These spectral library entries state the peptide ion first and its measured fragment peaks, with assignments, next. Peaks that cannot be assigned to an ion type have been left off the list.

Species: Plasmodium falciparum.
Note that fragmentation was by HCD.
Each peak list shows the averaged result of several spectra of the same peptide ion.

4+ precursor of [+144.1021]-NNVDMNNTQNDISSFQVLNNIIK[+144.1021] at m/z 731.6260
145.107   8 = whole tag;
183.111   10 = internal IS-18;
198.085   5 = internal NT-18;
200.137   13 = internal QV-28;
201.121   7 = internal IS;
202.080   4 = internal ND-28;
207.111   8 = internal SF-28;
212.100   5 = internal TQ-18;
216.095   7 = internal NT;
228.132   20 = internal QV;
229.091   22 = internal NN;
230.075   20 = internal ND;
230.111   5 = internal TQ;
235.106   6 = internal SF;
276.131   19 = internal FQ;
291.212   85 = y1;
342.174   16 = internal LNN;
343.158   8 = internal NDI;
363.162   5 = internal SFQ;
373.192   21 = b2;
404.295   100 = y2;
444.265   15 = a3;
462.229   4 = internal SFQV;
472.259   39 = b3;
517.379   20 = y3;
587.287   77 = b4;
631.421   19 = y4;
728.438   8 = y5-17;
745.465   30 = y5;
832.369   28 = b6;
858.550   22 = y6;
946.411   18 = b7;
957.615   10 = y7;
1029.456   5 = b8-18
ID confidence: very strong

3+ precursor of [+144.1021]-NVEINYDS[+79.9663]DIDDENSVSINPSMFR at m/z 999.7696
102.055   14 = Imm-E;
136.076   58 = Imm-Y;
145.109   14 = whole tag;
173.129   10 = internal SI-28;
175.120   21 = y1;
184.072   12 = internal NS-18;
185.093   7 = internal PS;
200.140   12 = internal IN-28;
201.124   19 = internal SI;
202.083   16 = internal NS;
212.104   12 = internal NP;
215.140   8 = internal EI-28;
216.099   19 = internal EN-28;
217.083   11 = internal DE-28;
226.083   15 = internal EN-18;
228.135   19 = internal IN;
229.119   14 = internal VE;
231.062   9 = internal DD;
243.135   10 = internal EI;
244.094   24 = internal EN;
245.078   17 = internal DE;
259.154   18 = b1;
322.189   13 = y2;
357.178   7 = internal EIN;
358.223   17 = b2;
459.270   10 = a3;
487.266   78 = b3;
600.351   54 = b4;
620.288   9 = y5-17;
637.315   69 = y5;
714.393   48 = b5;
751.359   68 = y6;
864.443   25 = y7;
877.457   24 = b6;
951.476   100 = y8;
992.484   10 = b7;
1050.544   26 = y9;
1137.575   17 = y10;
1176.534   18 = b9-98;
1251.619   13 = y11
ID confidence: very strong